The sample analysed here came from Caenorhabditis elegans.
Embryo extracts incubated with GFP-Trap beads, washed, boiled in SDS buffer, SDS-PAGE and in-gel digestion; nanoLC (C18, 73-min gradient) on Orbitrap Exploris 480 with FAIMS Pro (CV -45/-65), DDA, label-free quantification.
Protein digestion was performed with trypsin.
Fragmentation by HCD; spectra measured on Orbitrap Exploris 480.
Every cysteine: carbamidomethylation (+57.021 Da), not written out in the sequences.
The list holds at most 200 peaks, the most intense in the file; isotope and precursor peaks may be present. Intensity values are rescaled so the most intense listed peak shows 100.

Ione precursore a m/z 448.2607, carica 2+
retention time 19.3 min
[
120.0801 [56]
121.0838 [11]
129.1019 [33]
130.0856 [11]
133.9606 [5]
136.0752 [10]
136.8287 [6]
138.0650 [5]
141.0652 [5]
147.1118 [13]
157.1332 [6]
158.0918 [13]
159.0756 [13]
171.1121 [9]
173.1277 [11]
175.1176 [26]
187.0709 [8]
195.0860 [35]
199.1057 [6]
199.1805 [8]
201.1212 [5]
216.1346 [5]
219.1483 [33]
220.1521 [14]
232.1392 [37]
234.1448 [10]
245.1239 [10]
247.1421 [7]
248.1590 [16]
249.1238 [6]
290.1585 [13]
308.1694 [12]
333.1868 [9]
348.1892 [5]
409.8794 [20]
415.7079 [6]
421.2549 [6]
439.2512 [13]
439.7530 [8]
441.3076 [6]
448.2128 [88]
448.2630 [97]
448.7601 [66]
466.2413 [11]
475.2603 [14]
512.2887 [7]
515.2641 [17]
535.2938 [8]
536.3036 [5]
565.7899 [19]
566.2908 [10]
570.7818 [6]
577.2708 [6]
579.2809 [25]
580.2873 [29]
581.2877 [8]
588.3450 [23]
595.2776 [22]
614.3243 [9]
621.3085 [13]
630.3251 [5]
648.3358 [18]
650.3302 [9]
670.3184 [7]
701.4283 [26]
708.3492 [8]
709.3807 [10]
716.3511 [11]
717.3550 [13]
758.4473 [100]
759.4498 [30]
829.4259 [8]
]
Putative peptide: HGLLNVSR (firm, 99%)
Matched intensity: 27%; Backbone bonds with an ion: 6 of 7; Protein match: Asparagine synthetase domain-containing protein (CELE_M18.3, Q21555); Location: 160-167; Measured neutral mass: 894.507 Da
Fragment assignments: y1-NH3 158.0918; y1 175.1176; b2 195.0860; y2-NH3 245.1239; b3-H2O 290.1585; b3 308.1694; b4 421.2549; precursor-H2O²⁺ 439.2512; precursor-H2O²⁺+i 439.7530; y4 475.2603; b5 535.2938; y5 588.3450; y6 701.4283; y7 758.4473; y7+i 759.4498